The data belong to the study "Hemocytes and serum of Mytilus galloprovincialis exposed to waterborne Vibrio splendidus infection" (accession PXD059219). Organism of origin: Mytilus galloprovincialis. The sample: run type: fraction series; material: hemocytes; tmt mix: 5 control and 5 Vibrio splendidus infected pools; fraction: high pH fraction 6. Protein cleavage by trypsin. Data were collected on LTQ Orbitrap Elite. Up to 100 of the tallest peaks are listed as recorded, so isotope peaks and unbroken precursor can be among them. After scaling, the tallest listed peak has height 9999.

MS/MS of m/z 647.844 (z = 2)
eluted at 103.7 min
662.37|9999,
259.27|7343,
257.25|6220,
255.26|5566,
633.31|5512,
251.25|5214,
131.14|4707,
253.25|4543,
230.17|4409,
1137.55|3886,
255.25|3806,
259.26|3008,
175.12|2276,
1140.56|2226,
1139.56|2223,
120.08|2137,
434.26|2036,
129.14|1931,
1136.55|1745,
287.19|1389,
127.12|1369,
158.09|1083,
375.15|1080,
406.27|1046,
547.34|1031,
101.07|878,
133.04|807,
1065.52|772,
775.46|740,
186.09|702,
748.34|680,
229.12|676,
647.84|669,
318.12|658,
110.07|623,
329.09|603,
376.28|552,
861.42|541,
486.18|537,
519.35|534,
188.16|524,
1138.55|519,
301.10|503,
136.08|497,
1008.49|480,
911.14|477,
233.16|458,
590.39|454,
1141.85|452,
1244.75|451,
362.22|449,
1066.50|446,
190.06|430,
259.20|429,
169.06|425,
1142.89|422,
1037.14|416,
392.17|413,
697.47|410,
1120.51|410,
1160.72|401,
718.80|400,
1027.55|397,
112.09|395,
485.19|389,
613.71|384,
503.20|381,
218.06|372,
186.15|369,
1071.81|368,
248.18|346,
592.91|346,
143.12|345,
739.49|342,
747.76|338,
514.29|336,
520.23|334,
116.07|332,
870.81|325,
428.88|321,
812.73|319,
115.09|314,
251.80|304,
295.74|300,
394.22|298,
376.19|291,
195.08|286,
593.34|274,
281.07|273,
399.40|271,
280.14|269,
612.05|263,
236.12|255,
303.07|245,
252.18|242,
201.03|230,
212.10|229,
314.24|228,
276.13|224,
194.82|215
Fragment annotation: 175.12 [y1 +R], 392.17 [y3 +GC[Carbamidomethyl]], 520.23 [y4 +Q], 633.31 [y5 +I], 748.34 [y6 +D], 861.42 [y7 +I], 1008.49 [y8 +F], 287.19 [b1 +[TMT6plex]-G], 434.26 [b2 +F], 547.34 [b3 +I], 662.37 [b4 +D], 775.46 [b5 +I], 158.09 [y1-NH3], 318.12 [y2-NH3], 375.15 [y3-NH3], 503.20 [y4-NH3], 259.20 [a1], 406.27 [a2], 519.35 [a3], 647.84 [prec²⁺], 376.19 [int. FID], 101.07 [Imm-Q], 112.09 [Imm-R-NH3], 120.08 [Imm-F], 133.04 [Imm-C(cam)], 230.17 [intact tag], 127.12 [reporter ion], 129.14 [reporter ion], 131.14 [reporter ion]
Best candidate: [TMT6plex]-GFIDIQGC[Carbamidomethyl]R 0.99
Monoisotopic mass: 1293.6702 Da
Bonds covered: 7 of 8
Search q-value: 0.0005
Source protein: Phosphoinositide phospholipase C (MGAL_10B076916, A0A8B6EKP0)
Residues: 788-796
Neutral mass: 1293.673 Da
Stretches of unproven order: G7-C8